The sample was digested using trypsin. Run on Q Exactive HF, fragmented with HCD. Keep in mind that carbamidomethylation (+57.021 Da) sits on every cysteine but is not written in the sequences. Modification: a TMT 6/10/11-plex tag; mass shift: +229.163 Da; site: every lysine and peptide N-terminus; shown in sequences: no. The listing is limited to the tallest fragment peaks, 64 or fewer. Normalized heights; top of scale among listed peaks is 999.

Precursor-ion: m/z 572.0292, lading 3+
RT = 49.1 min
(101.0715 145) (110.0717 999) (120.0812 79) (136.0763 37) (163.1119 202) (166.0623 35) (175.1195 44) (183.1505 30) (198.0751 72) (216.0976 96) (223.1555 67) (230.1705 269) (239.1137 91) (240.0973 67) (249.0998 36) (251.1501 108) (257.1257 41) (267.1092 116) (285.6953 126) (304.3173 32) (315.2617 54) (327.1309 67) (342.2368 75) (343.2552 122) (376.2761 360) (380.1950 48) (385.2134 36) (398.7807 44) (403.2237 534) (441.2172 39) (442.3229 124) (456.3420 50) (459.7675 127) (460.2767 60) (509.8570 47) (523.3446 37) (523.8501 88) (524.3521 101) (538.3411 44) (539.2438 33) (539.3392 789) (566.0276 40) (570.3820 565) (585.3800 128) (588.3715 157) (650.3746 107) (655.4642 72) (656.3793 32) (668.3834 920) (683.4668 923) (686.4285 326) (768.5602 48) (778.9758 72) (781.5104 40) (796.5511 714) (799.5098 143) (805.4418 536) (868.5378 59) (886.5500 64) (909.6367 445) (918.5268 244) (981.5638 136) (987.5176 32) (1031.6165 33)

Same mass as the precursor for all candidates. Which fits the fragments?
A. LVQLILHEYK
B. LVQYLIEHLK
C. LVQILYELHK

A
Tally of matched b and y ions: 16 for A, 5 for B and 9 for C.

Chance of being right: 0.99
Interpreted peaks: 101.0715 -> imm. Q; 110.0717 -> imm. H; 136.0763 -> imm. Y; 223.1555 -> int LH-CO; 230.1705 -> tag ion; 239.1137 -> int HE-CO; 249.0998 -> int HE-H2O; 251.1501 -> int LH; 267.1092 -> int HE; 315.2617 -> a1+; 343.2552 -> b1+; 376.2761 -> y1+; 380.1950 -> int LHE; 403.2237 -> y4++; 442.3229 -> b2+; 459.7675 -> y5++; 523.8501 -> b7++; 524.3521 -> b7++ M+1; 539.3392 -> y2+; 566.0276 -> prec-H2O+++; 570.3820 -> b3+; 588.3715 -> b8++; 650.3746 -> y3-H2O+; 668.3834 -> y3+; 683.4668 -> b4+; 768.5602 -> a5+; 796.5511 -> b5+; 805.4418 -> y4+; 909.6367 -> b6+; 918.5268 -> y5+; 1031.6165 -> y6+